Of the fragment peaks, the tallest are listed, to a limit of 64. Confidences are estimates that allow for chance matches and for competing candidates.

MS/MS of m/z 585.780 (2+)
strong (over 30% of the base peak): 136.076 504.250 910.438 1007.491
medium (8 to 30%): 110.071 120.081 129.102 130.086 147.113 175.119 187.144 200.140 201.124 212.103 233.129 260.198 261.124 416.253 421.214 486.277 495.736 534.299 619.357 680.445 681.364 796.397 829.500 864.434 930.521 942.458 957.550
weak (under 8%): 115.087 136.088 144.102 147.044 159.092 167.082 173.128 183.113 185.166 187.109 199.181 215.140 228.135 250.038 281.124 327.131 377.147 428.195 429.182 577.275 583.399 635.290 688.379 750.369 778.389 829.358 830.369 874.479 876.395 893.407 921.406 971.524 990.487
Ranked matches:
1. YPNS[Formyl]FIC[Carboxymethyl]LK | high, 90%
PTMs: formylation on S4 and carboxymethylation on C7
Elemental formula: C54H79N11O16S
Theoretical neutral mass: 1169.5427 Da
Ion assignments: y8^2+ at 504.250, imm Y at 136.076, y7 at 910.438, y8 at 1007.491, y3 at 421.214, y1-18 at 129.102, y6 at 796.397, y1 at 147.113, y8-17^2+ at 495.736, imm F at 120.081, a2 at 233.129, PN internal at 212.103, y1-17 at 130.086, y4 at 534.299, y2 at 260.198, b2 at 261.124, y5 at 681.364, y6-18 at 778.389, y7-17 at 893.407, NS[Formyl]F internal at 377.147, PNS[Formyl] internal at 327.131

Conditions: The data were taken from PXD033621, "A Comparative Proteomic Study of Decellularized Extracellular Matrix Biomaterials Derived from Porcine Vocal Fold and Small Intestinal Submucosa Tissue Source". The biological material was derived from Sus scrofa. Vocal fold dECM made by NaCl lysis, nuclease and isopropanol washes, then cryomilling. Lysates run as a single stacking gel band, reduced with DTT, alkylated with iodoacetic acid, trypsin digested. Nano-LC C18 3 h gradient, Orbitrap Fusion, HCD top speed. The sample: material: vocal fold; treatment: decellularized. Proteolytic enzyme: trypsin. Acquisition instrument: Orbitrap Fusion.